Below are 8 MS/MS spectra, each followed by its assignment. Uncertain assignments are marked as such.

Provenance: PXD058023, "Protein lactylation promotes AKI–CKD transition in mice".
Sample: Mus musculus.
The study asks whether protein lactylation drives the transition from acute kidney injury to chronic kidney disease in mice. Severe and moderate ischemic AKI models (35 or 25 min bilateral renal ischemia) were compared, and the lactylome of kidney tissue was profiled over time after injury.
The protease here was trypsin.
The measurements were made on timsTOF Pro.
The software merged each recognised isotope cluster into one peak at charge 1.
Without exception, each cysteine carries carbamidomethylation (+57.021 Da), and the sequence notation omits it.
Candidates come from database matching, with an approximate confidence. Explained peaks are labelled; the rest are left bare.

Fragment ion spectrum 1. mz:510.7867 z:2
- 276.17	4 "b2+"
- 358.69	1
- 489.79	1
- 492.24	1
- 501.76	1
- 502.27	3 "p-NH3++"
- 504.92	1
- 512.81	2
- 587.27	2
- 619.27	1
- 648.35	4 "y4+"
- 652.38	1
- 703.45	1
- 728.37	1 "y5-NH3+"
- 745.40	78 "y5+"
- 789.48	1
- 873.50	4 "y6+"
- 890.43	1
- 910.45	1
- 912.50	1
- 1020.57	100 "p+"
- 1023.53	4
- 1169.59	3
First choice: FKPQK[hydroxyisobutyryl]MR
Est. probability: 85%
Precursor mass error: +0.2 ppm; Backbone bonds with an ion: 3 of 6; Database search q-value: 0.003

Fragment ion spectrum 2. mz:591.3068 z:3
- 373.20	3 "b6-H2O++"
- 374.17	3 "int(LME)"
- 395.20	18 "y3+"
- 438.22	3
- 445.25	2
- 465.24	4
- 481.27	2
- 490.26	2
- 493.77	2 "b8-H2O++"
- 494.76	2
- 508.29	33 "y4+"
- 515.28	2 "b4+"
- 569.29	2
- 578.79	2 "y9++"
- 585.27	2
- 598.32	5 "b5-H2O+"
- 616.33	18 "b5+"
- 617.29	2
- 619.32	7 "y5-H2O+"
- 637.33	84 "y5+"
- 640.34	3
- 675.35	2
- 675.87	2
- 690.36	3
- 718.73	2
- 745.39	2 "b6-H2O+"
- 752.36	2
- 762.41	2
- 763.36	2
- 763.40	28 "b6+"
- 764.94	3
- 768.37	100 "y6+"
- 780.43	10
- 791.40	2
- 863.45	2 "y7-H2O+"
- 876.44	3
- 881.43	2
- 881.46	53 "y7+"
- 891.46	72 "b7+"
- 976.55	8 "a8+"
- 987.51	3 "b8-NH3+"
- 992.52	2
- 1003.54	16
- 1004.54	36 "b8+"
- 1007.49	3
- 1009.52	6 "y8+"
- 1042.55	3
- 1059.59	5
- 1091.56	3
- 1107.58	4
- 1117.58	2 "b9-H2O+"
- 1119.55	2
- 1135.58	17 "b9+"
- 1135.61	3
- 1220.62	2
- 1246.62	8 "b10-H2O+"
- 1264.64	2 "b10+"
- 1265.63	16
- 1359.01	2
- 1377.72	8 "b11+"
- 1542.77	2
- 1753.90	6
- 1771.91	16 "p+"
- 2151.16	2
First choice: KDGK[hydroxyisobutyryl]TFQLMELYGR
Est. probability: 85%
Precursor mass error: +0.6 ppm; Backbone bonds with an ion: 8 of 13

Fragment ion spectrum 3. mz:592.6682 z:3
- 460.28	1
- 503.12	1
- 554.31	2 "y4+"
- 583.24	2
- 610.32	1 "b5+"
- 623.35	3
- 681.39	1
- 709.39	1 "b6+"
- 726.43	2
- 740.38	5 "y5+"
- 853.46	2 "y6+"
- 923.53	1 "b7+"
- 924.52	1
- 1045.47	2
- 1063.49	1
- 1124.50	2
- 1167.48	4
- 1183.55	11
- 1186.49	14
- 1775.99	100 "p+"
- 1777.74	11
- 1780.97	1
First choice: NREPLVK[hydroxyisobutyryl]IWHEIR
Est. probability: 40%

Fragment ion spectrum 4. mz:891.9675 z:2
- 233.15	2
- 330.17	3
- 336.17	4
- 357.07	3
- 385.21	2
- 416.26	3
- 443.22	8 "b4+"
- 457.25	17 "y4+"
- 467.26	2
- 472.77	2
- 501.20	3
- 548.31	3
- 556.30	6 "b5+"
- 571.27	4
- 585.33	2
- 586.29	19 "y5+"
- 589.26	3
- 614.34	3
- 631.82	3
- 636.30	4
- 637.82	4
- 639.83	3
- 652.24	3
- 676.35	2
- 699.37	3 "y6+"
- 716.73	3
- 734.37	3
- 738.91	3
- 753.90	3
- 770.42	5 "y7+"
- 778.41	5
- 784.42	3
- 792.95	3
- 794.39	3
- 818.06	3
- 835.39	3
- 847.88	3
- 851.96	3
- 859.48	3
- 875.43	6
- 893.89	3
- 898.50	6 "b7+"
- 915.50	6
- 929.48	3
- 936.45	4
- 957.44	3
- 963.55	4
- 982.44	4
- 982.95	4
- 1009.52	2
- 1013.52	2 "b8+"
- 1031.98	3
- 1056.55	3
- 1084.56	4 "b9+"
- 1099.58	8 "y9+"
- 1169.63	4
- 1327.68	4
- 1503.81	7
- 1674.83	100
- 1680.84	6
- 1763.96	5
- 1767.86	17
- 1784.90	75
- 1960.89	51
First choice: AELEIQK[hydroxyisobutyryl]DALEPGQR
Est. probability: 90%
Precursor mass error: +2.5 ppm; Backbone bonds with an ion: 8 of 14; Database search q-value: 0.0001

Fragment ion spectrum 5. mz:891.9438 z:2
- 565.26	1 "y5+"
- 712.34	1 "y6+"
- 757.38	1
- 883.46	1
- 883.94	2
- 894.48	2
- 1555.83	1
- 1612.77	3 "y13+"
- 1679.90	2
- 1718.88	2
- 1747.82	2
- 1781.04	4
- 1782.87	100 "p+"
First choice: GIHDSFVTK[hydroxyisobutyryl]FAEAM[Oxidation]K
Est. probability: 35%

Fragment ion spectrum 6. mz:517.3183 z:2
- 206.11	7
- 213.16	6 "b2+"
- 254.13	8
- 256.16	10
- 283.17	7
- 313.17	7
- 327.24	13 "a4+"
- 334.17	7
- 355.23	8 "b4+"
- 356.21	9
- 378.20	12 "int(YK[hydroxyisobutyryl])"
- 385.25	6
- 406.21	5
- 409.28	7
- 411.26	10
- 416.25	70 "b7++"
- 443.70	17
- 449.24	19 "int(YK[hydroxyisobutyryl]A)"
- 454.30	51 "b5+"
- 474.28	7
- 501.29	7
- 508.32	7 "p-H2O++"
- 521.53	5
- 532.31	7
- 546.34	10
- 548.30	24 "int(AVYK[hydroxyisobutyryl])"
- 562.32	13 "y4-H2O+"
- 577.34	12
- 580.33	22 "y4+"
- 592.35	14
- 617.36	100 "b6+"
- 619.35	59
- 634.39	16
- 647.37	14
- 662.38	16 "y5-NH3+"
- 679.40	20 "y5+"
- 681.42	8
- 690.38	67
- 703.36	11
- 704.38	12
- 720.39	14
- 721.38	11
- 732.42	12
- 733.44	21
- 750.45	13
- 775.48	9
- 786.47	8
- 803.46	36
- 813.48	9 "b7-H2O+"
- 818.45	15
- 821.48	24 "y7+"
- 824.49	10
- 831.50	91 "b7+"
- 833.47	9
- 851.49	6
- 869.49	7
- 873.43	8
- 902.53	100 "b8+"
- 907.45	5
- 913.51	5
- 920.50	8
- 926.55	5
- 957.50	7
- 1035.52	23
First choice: VLAAVYK[hydroxyisobutyryl]AL
Est. probability: 90%
Precursor mass error: +0.1 ppm; Backbone bonds with an ion: 6 of 8; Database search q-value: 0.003

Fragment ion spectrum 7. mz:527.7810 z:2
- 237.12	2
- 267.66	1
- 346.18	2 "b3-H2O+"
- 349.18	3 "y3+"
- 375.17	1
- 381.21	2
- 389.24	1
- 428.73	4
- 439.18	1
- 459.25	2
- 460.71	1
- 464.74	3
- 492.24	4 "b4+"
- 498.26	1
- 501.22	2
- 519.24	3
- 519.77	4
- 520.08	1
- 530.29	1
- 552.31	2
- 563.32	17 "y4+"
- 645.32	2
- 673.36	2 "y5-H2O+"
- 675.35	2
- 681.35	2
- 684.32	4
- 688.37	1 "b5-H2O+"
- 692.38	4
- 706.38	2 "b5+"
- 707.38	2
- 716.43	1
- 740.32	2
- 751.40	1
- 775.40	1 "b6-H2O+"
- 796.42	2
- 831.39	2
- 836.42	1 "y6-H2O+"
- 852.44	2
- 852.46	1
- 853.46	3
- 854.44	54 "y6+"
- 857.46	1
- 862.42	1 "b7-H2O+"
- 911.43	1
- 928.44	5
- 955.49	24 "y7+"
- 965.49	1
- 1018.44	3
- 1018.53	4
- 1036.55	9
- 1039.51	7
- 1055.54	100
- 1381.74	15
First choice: VTYQK[hydroxyisobutyryl]SSR
Est. probability: 90%
Precursor mass error: +1.9 ppm; Backbone bonds with an ion: 4 of 7; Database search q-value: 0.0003

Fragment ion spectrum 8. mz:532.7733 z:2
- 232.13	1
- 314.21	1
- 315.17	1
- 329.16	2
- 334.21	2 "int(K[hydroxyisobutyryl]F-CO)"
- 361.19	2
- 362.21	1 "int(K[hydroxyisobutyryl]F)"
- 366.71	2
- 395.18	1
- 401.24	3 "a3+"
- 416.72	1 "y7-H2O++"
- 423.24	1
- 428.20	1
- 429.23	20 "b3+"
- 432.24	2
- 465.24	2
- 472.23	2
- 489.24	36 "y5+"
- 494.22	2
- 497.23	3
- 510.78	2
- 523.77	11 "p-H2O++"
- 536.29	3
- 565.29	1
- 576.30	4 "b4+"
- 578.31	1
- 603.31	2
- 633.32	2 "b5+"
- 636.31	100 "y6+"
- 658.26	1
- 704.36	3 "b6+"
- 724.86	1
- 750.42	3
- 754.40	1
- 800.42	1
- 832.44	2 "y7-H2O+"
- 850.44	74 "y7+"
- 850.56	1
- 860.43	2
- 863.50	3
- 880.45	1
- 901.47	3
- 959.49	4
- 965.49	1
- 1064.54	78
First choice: DVK[hydroxyisobutyryl]FGADAR
Est. probability: 90%
Precursor mass error: +2.1 ppm; Backbone bonds with an ion: 5 of 8; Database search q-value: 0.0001